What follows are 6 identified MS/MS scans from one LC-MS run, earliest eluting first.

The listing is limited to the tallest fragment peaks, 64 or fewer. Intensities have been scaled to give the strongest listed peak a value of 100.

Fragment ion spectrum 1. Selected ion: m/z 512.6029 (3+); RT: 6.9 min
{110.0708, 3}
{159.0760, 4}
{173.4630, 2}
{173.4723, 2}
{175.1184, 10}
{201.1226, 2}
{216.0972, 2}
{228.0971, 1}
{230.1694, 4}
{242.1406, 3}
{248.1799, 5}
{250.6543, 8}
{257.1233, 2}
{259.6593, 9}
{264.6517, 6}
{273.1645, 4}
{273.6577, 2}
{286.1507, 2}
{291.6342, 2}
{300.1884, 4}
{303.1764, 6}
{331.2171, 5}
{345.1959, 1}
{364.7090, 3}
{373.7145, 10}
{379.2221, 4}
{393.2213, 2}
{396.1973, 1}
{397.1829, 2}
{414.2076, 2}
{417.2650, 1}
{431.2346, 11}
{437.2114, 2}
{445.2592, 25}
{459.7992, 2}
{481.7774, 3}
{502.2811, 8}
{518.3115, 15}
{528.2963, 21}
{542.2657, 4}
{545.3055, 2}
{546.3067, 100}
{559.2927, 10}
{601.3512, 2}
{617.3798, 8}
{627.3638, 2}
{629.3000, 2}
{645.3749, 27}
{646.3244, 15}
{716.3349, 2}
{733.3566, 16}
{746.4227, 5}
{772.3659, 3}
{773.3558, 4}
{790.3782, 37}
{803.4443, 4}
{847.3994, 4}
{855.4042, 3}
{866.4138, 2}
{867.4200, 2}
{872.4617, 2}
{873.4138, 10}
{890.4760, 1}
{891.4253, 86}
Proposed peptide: [TMT6plex]-TNTVTGSSQQQR (99%)
Elemental formula: C58[13C]4H107N20[15N]O24
From protein: Uncharacterized protein (CTHT_0052600, G0SDQ3)
Peak annotations: y1 +R (175.1184), y2 +Q (303.1764), y3 +Q (431.2346), y4 +Q (559.2927), y5 +S (646.3244), y6 +S (733.3566), y7 +G (790.3782), y8 +T (891.4253), b1 +[TMT6plex]-T (331.2171), b2 +N (445.2592), b3 +T (546.3067), b4 +V (645.3749), b5 +T (746.4227), b6 +G (803.4443), b7 +S (890.4760), y2-NH3 (286.1507), y3-NH3 (414.2076), y4-NH3 (542.2657), y5-NH3 (629.3000), y6-NH3 (716.3349), y7-H2O (772.3659), y7-NH3 (773.3558), y8-H2O (873.4138), y8-H2O(2+) (437.2114), b3-H2O (528.2963), b4-H2O (627.3638), b7-H2O (872.4617), a2 (417.2650), a3 (518.3115), a4 (617.3798), TG internal (159.0760), TV internal (201.1226), NT internal (216.0972), QQ internal (257.1233), intact tag (230.1694)

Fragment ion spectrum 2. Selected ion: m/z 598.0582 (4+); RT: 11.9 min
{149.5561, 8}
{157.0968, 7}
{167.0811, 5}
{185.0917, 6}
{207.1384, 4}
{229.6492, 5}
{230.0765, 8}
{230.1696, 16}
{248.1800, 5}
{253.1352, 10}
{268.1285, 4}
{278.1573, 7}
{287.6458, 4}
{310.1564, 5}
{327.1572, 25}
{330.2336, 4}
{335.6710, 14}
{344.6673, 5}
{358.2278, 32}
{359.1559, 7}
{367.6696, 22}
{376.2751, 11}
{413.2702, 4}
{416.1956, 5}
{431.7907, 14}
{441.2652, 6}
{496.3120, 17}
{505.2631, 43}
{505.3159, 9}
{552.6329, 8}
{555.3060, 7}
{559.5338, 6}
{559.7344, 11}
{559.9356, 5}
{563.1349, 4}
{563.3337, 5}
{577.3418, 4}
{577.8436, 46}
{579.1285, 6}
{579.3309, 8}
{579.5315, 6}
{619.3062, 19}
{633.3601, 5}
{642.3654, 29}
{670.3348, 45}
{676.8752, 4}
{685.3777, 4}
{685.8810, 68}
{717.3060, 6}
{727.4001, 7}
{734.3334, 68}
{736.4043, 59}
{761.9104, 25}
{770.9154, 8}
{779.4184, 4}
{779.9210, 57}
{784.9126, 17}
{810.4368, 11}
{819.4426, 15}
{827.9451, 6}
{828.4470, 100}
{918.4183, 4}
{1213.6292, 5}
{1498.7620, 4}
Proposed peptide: [TMT6plex]-GAM[Oxidation]NDPSTSEYEK[TMT6plex]EK[TMT6plex] (99%)
Elemental formula: C93[13C]12H168N21[15N]3O36S
From protein: Mitochondrial heat shock protein 60-like protein (CTHT_0006080, G0RYB3)
Peak annotations: y1 +K[TMT6plex] (376.2751), y2 +E (505.3159), y3(2+) +K[TMT6plex] (431.7907), y4(2+) +E (496.3120), y5(2+) +Y (577.8436), y6(2+) +E (642.3654), y7(2+) +S (685.8810), y8(2+) +T (736.4043), y9(2+) +S (779.9210), y10(2+) +P (828.4470), y10(3+) (552.6329), b2 +[TMT6plex]-GA (358.2278), b3 +M[Oxidation] (505.2631), b4 +N (619.3062), b5 +D (734.3334), b7 +PS (918.4183), y6-H2O(2+) (633.3601), y7-H2O(2+) (676.8752), y8-H2O(2+) (727.4001), y9-H2O(2+) (770.9154), y10-H2O(2+) (819.4426), b3-CH4SO (441.2652), b4-CH4SO (555.3060), b5-CH4SO (670.3348), b5-NH3 (717.3060), a2 (330.2336), PS-CO internal (157.0968), PS-H2O internal (167.0811), PS internal (185.0917), ND internal (230.0765), intact tag (230.1696)

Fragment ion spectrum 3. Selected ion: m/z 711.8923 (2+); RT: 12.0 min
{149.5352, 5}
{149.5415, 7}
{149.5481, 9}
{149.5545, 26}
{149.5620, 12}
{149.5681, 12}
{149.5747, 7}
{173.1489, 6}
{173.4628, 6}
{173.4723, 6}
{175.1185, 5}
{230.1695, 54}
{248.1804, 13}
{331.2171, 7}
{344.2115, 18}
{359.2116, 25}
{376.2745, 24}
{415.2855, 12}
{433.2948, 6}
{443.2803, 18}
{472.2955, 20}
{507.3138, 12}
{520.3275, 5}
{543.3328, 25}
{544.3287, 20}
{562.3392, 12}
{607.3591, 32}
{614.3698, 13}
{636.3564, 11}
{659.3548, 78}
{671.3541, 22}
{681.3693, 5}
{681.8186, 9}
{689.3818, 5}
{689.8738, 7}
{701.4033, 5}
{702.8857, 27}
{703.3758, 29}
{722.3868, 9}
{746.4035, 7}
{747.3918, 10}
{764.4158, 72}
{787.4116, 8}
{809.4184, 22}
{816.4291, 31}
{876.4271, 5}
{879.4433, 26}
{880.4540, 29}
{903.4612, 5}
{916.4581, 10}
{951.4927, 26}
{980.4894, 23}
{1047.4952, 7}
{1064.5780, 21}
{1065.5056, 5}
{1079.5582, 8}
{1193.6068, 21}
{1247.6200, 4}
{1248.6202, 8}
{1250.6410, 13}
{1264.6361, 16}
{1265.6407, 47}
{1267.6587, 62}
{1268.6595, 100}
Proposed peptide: [TMT6plex]-ELAASDSSGK[TMT6plex] (99%)
Elemental formula: C54[13C]8H105N13[15N]2O22
From protein: chitinase (CTHT_0012900, G0S1A4)
Peak annotations: y1 +K[TMT6plex] (376.2745), y2 +G (433.2948), y3 +S (520.3275), y4 +S (607.3591), y5 +D (722.3868), y6 +S (809.4184), y7 +A (880.4540), y8 +A (951.4927), y9 +L (1064.5780), b1 +[TMT6plex]-E (359.2116), b2 +L (472.2955), b3 +A (543.3328), b4 +A (614.3698), b5 +S (701.4033), b6 +D (816.4291), b7 +S (903.4612), y2-H2O (415.2855), a1 (331.2171), precursor-H2O(2+) (702.8857), precursor-NH3(2+) (703.3758), intact tag (230.1695)

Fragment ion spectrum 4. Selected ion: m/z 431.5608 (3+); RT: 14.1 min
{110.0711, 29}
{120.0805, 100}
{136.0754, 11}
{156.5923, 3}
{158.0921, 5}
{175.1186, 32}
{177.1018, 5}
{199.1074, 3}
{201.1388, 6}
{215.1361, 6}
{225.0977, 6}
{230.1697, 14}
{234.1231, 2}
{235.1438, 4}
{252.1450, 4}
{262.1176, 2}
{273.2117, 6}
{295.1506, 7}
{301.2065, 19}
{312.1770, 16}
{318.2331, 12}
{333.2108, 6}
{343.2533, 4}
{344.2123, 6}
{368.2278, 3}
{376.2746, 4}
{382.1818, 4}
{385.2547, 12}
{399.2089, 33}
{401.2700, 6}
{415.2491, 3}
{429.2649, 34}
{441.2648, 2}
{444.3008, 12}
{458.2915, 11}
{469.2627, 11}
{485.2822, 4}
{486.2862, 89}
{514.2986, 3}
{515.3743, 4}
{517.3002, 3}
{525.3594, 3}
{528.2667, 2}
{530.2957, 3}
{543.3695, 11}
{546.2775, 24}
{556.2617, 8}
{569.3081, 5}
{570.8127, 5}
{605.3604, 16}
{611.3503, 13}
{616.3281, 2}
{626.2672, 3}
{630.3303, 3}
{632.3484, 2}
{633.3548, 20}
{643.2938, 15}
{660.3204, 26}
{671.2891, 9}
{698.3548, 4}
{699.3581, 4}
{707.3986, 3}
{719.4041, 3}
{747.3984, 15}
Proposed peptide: [TMT6plex]-AQGFNFSHR (99%)
Elemental formula: C55[13C]4H86N17[15N]O15
From protein: DUF2433 domain-containing protein (CTHT_0043510, G0S8V0)
Peak annotations: y1 +R (175.1186), y2 +H (312.1770), y2(2+) (156.5923), y3 +S (399.2089), y4 +F (546.2775), y5 +N (660.3204), b1 +[TMT6plex]-A (301.2065), b2 +Q (429.2649), b3 +G (486.2862), b4 +F (633.3548), b5 +N (747.3984), y1-NH3 (158.0921), y2-NH3 (295.1506), y3-NH3 (382.1818), y4-H2O (528.2667), y5-NH3 (643.2938), b3-NH3 (469.2627), b4-NH3 (616.3281), a1 (273.2117), a2 (401.2700), a3 (458.2915), a4 (605.3604), a5 (719.4041), SH internal (225.0977), FN-CO internal (234.1231), FN internal (262.1176), imm(H) (110.0711), imm(F) (120.0805), intact tag (230.1697)
Probably mixed in: [TMT6plex]-ITVHPEPIR (3+), giving y3 (385.2547), b2 (444.3008), y4 (514.2986), b3 (543.3695), y5 (611.3503)

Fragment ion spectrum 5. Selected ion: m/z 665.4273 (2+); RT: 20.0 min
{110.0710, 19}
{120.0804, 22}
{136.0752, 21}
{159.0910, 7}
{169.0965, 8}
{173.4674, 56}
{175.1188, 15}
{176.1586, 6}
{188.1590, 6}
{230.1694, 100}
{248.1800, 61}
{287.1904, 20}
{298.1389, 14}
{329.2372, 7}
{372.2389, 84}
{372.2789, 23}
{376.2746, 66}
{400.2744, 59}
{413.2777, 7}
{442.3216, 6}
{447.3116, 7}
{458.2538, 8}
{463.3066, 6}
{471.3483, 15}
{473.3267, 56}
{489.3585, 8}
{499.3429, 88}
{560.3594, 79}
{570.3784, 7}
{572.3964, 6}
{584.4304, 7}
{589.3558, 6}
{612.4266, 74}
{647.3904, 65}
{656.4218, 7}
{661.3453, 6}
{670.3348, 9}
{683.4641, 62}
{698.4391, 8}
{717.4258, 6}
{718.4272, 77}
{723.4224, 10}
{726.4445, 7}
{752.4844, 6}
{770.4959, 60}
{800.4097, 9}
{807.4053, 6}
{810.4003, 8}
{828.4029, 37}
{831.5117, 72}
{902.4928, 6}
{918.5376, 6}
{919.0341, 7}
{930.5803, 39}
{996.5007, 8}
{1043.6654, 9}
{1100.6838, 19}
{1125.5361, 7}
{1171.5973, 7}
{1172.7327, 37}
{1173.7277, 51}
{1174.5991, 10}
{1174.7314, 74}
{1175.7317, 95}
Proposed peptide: [TMT6plex]-GLVIASPSK[TMT6plex] (99%)
Elemental formula: C55[13C]8H110N12[15N]2O16
From protein: Glucoamylase (CTHT_0020730, G0S3E5)
Peak annotations: y1 +K[TMT6plex] (376.2746), y2 +S (463.3066), y3 +P (560.3594), y4 +S (647.3904), y5 +A (718.4272), y6 +I (831.5117), y7 +V (930.5803), y8 +L (1043.6654), b1 +[TMT6plex]-G (287.1904), b2 +L (400.2744), b3 +V (499.3429), b4 +I (612.4266), b5 +A (683.4641), b6 +S (770.4959), b6-H2O (752.4844), a2 (372.2789), a3 (471.3483), a4 (584.4304), precursor-H2O(2+) (656.4218), intact tag (230.1694)

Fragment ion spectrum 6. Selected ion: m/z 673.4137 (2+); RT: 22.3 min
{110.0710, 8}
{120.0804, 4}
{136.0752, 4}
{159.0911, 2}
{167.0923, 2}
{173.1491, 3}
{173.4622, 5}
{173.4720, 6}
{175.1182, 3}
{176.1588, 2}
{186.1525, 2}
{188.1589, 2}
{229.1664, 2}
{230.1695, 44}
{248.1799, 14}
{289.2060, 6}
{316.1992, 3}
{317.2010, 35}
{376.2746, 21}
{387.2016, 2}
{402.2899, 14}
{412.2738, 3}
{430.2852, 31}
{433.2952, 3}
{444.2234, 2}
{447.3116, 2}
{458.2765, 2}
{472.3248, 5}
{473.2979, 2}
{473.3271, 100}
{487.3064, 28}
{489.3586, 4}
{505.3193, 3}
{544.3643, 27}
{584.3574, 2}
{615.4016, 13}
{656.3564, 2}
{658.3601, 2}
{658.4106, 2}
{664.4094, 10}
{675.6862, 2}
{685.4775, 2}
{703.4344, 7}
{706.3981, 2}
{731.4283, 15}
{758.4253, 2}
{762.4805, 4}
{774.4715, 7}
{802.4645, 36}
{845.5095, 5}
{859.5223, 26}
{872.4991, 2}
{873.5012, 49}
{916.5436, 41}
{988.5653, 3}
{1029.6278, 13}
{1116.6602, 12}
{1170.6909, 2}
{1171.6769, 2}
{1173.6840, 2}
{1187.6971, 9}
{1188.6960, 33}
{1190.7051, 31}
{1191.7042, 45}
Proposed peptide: [TMT6plex]-SIGPFAAPK[TMT6plex] (99%)
Elemental formula: C58[13C]8H106N12[15N]2O15
From protein: Acetyl-coenzyme A synthetase (CTHT_0004420, G0RZW2)
Peak annotations: y1 +K[TMT6plex] (376.2746), y2 +P (473.3271), y3 +A (544.3643), y4 +A (615.4016), y6 +PF (859.5223), y7 +G (916.5436), y8 +I (1029.6278), b1 +[TMT6plex]-S (317.2010), b2 +I (430.2852), b3 +G (487.3064), b4 +P (584.3574), b5 +F (731.4283), b6 +A (802.4645), b7 +A (873.5012), b2-H2O (412.2738), a1 (289.2060), a2 (402.2899), a5 (703.4344), a6 (774.4715), a7 (845.5095), precursor-H2O(2+) (664.4094), PFAA internal (387.2016), imm(F) (120.0804), intact tag (230.1695)

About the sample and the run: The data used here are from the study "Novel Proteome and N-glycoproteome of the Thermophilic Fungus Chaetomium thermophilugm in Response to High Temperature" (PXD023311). The biological material was derived from Thermochaetoides thermophila. The sample: strain: CGMCC 3.17990; material: mycelium; medium: CCM medium; time: 3 days growth; temperature: 30, 50 and 55 °C mixed in one TMT set; fraction: 7. The proteins were cleaved with trypsin. The peptide ions were fragmented by HCD; the mass spectrometer was Q Exactive Plus.